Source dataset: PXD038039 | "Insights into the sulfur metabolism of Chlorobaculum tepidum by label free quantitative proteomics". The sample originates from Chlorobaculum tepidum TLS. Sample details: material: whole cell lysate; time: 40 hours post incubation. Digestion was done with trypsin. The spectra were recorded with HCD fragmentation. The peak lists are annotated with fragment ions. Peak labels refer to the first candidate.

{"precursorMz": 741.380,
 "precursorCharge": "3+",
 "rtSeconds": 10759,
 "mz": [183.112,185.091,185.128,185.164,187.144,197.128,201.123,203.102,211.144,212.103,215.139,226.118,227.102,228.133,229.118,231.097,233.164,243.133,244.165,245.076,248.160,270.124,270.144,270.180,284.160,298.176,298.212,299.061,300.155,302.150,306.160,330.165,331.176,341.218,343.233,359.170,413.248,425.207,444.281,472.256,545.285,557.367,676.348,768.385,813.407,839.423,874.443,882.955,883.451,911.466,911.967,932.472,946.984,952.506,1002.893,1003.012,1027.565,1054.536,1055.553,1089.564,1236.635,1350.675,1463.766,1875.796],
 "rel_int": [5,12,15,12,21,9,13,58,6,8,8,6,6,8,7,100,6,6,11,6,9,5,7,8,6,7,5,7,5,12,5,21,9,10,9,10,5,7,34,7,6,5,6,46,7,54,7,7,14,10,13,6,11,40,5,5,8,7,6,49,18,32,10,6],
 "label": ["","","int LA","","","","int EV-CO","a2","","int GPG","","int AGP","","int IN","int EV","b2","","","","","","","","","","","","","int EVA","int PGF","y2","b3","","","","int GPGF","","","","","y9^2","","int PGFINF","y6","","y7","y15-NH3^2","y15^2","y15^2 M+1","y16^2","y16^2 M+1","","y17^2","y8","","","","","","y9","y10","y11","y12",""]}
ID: TEVAGPGFINFHLAPAFFMR
Reliability: 0.99
Next best: none found
Calculated mass: 2221.1143 Da | Bond coverage: 12 of 19 | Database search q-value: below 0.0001 | Protein's organism: Chlorobaculum tepidum | Stretches of unproven order: T1-E2, P6-F8, P15-F18, M19-R20